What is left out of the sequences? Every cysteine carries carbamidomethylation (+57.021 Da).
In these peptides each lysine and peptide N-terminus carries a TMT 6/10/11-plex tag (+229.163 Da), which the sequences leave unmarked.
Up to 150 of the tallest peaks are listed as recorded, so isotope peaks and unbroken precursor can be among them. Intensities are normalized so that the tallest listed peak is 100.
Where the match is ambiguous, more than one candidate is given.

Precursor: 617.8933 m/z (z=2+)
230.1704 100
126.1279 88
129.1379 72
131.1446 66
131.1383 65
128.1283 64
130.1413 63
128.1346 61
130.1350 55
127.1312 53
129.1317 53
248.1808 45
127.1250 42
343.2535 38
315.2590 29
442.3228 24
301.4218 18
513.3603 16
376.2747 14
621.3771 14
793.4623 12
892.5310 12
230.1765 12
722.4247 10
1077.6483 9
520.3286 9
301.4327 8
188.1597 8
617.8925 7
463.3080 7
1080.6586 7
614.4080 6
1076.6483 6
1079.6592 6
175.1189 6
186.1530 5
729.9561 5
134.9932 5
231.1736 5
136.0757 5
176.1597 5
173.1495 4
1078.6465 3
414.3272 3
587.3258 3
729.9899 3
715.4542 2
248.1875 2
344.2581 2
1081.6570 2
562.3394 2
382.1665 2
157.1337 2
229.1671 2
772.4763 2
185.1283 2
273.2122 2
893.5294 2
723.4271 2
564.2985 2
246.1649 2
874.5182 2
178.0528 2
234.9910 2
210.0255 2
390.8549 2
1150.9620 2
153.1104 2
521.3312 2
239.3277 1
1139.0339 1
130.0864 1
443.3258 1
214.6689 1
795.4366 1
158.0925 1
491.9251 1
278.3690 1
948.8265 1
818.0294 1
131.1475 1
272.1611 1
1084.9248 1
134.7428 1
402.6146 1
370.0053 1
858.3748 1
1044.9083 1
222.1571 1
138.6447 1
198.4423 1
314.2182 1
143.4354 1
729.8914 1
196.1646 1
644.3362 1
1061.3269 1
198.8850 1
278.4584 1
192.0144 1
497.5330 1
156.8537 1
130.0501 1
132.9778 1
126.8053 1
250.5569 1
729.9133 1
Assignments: 376.2747 (y1 +K) | 463.3080 (y2 +S) | 520.3286 (y3 +G) | 621.3771 (y4 +T) | 722.4247 (y5 +T) | 793.4623 (y6 +A) | 892.5310 (y7 +V) | 343.2535 (b1 +L) | 442.3228 (b2 +V) | 513.3603 (b3 +A) | 614.4080 (b4 +T) | 715.4542 (b5 +T) | 772.4763 (b6 +G) | 874.5182 (y7-H2O) | 315.2590 (a1) | 414.3272 (a2) | 617.8925 (prec++) | 272.1611 (int. VAT) | 230.1704 (tag ion) | 126.1279 (reporter) | 127.1250 (reporter) | 127.1312 (reporter) | 128.1283 (reporter) | 128.1346 (reporter) | 129.1317 (reporter) | 129.1379 (reporter) | 130.1350 (reporter) | 130.1413 (reporter) | 131.1383 (reporter) | 131.1446 (reporter) | 131.1475 (reporter) | 231.1736 (tag ion 13C) | 344.2581 (b1 13C) | 443.3258 (b2 13C) | 521.3312 (y3 13C) | 723.4271 (y5 13C) | 893.5294 (y7 13C)
Potential peptides:
- LVATTGSK (99%)
Modifications: only the fixed ones | Monoisotopic mass: 1233.7698 Da | Share of listed intensity explained: 81% | Cleavages seen: 7 of 7 | Source protein: Dimethyladenosine transferase 1, mitochondrial (Tfb1m, Q8JZM0) | Location: 184-191 | Organism: Mus musculus

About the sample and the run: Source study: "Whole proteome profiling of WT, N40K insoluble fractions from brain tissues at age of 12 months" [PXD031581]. Organism: Mus musculus. The sample: run type: fraction series; material: hippocampus; time: 12 months of age; extract: RIPA-insoluble fraction (8 M urea, 2% SDS); tmt mix: wild type and N40K transgenic; fraction: 25. Protease: trypsin. Instrument: Q Exactive HF; fragmentation: HCD.